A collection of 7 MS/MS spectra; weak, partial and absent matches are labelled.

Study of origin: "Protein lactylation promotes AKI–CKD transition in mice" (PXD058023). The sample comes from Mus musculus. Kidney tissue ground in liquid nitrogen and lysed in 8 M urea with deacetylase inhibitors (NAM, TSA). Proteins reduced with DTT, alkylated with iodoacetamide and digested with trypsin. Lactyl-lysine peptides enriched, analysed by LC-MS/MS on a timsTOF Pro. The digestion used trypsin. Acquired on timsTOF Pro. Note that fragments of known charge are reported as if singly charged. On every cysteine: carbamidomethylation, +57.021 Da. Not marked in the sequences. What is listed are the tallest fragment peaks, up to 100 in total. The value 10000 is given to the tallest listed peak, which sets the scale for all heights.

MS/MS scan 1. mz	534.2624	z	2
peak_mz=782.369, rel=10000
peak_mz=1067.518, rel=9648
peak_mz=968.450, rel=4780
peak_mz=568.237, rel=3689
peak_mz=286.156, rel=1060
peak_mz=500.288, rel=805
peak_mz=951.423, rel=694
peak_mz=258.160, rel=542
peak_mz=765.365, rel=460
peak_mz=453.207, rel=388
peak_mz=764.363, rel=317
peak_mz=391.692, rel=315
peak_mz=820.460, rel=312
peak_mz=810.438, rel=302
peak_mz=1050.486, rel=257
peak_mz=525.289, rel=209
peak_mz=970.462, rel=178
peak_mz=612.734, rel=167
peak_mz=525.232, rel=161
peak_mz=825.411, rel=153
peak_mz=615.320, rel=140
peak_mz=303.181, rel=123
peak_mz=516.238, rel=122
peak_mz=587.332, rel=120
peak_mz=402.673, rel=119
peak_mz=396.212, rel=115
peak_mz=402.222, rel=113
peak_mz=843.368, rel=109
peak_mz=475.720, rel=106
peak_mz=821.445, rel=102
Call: VWK[+86.0368]DYDR, highly likely
Precursor error: +1.8 ppm; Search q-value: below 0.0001; Species: Mus musculus; Neutral mass: 1066.510 Da
Ions assigned: 453.207 (y3) | 568.237 (y4) | 782.369 (y5) | 391.692 (y5 2+) | 968.450 (y6) | 286.156 (b2) | 500.288 (b3) | 615.320 (b4) | 764.363 (y5-H2O) | 951.423 (y6-NH3) | 475.720 (y6-H2O 2+) | 258.160 (a2) | 1067.518 (precursor)

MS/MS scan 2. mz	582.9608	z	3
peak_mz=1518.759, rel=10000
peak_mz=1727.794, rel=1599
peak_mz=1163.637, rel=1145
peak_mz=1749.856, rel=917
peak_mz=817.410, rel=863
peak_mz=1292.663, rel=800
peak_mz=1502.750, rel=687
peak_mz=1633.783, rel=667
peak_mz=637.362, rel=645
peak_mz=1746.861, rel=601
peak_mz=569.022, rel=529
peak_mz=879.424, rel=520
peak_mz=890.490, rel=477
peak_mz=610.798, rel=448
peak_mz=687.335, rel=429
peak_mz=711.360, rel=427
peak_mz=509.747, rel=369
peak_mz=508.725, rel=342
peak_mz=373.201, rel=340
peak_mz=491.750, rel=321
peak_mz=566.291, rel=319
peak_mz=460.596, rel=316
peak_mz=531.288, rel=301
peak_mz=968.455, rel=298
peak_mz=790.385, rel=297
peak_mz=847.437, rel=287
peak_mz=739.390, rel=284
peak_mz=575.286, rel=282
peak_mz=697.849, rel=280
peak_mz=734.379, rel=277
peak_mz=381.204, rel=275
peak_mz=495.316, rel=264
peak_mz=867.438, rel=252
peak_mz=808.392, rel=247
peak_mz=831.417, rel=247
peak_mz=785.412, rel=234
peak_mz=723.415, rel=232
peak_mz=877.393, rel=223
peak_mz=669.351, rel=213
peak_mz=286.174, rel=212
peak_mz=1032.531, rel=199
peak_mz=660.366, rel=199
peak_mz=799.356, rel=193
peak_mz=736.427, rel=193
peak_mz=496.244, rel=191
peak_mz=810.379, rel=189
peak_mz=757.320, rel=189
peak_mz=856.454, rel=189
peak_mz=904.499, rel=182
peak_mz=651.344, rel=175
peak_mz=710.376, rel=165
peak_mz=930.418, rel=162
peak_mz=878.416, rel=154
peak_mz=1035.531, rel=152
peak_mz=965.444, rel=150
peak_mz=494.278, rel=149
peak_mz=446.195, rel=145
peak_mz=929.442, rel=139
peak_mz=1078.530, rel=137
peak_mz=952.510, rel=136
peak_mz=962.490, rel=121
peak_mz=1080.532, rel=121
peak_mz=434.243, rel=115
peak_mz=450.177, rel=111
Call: IDPEK[+86.0368]LSVNSHFM[+15.9949]K, highly likely
Precursor error: -3.0 ppm; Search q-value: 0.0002; Species: Mus musculus; Neutral mass: 1745.861 Da
Ions assigned: 878.416 (y7) | 965.444 (y8) | 1078.530 (y9) | 1292.663 (y10) | 711.360 (y11 2+) | 1518.759 (y12) | 1633.783 (y13) | 669.351 (b5) | 808.392 (y13-H2O 2+) | 1746.861 (precursor)

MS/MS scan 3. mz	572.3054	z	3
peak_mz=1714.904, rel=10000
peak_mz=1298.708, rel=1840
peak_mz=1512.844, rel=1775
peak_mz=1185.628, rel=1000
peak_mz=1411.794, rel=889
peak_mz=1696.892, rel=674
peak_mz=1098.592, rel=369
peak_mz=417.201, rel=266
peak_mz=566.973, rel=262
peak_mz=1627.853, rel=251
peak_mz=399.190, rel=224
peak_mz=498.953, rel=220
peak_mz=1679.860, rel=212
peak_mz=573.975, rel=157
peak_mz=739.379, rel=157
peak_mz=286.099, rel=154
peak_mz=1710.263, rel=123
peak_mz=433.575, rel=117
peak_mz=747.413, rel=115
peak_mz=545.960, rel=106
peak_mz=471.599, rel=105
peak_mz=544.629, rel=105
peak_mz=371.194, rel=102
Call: SDTLISK[+86.0368]HSELKDR, more likely than not; SDTLISKHSELK[+86.0368]DR, less likely
Same sequence; the site is what is uncertain.
Species: Mus musculus; Neutral mass: 1713.894 Da
Ions assigned (top candidate): 1098.592 (y8) | 1185.628 (y9) | 1298.708 (y10) | 1411.794 (y11) | 1512.844 (y12) | 1627.853 (y13) | 417.201 (b4) | 286.099 (b3-H2O) | 399.190 (b4-H2O) | 1714.904 (precursor)

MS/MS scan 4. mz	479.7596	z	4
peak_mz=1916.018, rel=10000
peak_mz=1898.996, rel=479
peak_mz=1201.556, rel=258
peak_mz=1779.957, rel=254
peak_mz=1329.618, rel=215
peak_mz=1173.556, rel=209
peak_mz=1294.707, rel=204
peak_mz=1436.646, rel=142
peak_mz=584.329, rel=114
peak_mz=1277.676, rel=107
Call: HISFHQEQGHQLLK[+86.0368]K, less likely; HISFHQEQGHQLLKK[+86.0368], less likely
Same sequence; the site is what is uncertain.
Neutral mass: 1915.009 Da
Ions assigned (top candidate): 1294.707 (y10) | 1201.556 (b10) | 1329.618 (b11) | 1277.676 (y10-NH3) | 1173.556 (a10) | 1916.018 (precursor)

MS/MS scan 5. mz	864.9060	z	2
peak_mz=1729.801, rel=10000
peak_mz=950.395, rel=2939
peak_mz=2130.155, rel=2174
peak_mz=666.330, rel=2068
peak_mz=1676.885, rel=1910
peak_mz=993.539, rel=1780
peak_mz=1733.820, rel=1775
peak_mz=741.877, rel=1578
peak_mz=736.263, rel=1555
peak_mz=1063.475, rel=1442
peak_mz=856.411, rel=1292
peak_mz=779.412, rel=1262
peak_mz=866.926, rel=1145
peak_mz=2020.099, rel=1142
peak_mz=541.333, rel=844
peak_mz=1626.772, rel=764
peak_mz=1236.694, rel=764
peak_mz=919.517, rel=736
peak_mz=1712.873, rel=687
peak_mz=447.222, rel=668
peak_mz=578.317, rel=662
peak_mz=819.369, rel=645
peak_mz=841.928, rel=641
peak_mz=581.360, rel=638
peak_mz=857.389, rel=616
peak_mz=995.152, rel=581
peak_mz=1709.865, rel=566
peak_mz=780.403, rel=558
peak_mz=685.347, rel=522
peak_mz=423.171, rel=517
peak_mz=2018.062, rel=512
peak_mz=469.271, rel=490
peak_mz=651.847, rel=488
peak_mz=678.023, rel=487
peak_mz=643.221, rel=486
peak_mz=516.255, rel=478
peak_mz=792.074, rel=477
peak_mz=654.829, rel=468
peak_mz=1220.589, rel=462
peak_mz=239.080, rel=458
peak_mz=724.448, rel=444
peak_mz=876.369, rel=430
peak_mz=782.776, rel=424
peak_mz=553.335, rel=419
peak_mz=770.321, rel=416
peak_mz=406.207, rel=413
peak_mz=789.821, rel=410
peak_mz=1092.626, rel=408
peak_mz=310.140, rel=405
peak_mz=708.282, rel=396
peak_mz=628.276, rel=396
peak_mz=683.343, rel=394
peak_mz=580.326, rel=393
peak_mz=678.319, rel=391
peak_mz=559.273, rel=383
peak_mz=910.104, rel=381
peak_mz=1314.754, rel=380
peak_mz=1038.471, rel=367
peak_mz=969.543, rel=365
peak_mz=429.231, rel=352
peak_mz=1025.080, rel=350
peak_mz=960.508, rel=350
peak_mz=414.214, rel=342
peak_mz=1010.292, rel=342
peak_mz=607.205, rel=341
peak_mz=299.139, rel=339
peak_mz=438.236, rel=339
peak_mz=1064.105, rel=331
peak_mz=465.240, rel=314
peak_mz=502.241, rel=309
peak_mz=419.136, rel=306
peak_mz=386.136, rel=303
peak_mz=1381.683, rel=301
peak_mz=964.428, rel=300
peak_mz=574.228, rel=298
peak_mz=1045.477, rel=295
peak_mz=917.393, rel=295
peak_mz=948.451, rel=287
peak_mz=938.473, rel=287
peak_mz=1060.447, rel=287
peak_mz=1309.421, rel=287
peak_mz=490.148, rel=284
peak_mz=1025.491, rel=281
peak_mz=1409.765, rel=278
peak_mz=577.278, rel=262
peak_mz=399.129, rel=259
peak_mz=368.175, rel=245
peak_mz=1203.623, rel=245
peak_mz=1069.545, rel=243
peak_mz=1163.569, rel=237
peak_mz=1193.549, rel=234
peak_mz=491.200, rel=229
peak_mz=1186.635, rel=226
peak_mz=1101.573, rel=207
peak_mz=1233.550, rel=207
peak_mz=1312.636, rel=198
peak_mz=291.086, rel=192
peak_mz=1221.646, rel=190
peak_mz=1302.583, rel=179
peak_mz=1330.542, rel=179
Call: DMTCEVK[+86.0368]LPYVCK, highly likely
Precursor error: +2.4 ppm; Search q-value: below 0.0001; Species: Mus musculus; Neutral mass: 1727.797 Da
Ions assigned: 406.207 (y3) | 666.330 (y5) | 779.412 (y6) | 993.539 (y7) | 1092.626 (y8) | 1221.646 (y9) | 1381.683 (y10) | 741.877 (y11 2+) | 736.263 (b6) | 950.395 (b7) | 1063.475 (b8) | 1203.623 (y9-H2O) | 490.148 (b4-H2O) | 1045.477 (b8-H2O) | 423.171 (internal-YVC)

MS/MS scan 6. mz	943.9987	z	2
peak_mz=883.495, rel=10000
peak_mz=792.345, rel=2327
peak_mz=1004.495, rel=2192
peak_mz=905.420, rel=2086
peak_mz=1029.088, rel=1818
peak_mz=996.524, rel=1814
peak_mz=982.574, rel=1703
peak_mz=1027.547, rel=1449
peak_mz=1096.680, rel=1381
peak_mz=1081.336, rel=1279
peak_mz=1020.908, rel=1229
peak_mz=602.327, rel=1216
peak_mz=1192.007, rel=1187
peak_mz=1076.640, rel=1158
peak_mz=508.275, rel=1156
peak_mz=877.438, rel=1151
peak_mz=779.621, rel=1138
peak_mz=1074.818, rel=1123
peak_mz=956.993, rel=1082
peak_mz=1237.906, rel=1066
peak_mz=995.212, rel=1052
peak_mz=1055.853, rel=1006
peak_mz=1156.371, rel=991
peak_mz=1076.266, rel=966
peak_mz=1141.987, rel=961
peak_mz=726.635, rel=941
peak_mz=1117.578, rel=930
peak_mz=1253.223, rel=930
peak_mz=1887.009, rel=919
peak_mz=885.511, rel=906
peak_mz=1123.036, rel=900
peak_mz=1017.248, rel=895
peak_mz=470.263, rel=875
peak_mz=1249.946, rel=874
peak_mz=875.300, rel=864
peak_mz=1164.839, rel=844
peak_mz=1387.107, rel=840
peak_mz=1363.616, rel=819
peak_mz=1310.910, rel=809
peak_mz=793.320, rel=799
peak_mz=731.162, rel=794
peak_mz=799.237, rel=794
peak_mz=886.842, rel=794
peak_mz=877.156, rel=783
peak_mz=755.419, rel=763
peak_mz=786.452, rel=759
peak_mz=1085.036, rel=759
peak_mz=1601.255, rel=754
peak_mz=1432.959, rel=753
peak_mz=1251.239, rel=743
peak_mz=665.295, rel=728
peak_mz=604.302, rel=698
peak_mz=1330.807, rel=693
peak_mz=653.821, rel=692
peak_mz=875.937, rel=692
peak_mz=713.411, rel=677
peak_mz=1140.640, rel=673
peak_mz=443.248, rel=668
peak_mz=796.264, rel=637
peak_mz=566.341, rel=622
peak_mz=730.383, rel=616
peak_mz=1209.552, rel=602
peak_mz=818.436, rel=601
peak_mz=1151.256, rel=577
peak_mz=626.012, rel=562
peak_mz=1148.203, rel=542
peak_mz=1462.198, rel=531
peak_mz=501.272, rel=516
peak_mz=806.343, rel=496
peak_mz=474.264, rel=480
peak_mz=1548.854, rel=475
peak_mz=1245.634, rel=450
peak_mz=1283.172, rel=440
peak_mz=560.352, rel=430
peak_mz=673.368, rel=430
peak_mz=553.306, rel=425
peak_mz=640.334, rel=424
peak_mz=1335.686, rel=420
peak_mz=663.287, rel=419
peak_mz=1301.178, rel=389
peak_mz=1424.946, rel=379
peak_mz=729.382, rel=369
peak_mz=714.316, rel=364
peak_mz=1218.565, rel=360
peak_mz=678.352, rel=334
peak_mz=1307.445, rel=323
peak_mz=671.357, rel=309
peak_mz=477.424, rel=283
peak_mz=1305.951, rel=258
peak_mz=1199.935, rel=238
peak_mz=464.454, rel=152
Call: DFAEK[+72.0211]ELVPIAAQLDR, about even
Neutral mass: 1885.983 Da
Ions assigned: 602.327 (y5) | 673.368 (y6) | 786.452 (y7) | 883.495 (y8) | 982.574 (y9) | 663.287 (b5) | 792.345 (b6) | 905.420 (b7) | 1004.495 (b8) | 443.248 (internal-K[+72.0211]EL)

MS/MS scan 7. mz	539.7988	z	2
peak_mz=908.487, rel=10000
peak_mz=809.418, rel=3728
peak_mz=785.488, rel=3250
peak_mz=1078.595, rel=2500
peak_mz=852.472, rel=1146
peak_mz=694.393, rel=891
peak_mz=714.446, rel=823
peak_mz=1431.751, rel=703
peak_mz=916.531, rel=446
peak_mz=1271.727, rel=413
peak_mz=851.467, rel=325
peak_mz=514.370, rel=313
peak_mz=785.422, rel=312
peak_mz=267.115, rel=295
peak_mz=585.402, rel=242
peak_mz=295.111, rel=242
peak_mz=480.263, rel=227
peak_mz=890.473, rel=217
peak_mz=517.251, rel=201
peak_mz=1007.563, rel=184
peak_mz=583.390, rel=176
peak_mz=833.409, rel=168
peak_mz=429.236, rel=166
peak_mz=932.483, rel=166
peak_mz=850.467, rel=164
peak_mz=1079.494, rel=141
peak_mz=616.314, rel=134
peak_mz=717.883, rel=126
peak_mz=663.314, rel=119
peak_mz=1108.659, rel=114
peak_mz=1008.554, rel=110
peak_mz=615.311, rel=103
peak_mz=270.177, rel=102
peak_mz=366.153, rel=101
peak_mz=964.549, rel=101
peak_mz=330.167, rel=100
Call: AVVDK[+86.0368]WFK, highly likely
Precursor error: -2.6 ppm; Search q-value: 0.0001; Species: Mus musculus; Neutral mass: 1077.583 Da
Ions assigned: 480.263 (y3) | 694.393 (y4) | 809.418 (y5) | 908.487 (y6) | 1007.563 (y7) | 270.177 (b3) | 785.422 (b6) | 932.483 (b7) | 890.473 (y6-H2O) | 1078.595 (precursor) | 330.167 (internal-DK[+86.0368]) | 429.236 (internal-VDK[+86.0368]) | 615.311 (internal-VDK[+86.0368]W) | 663.314 (internal-DK[+86.0368]WF)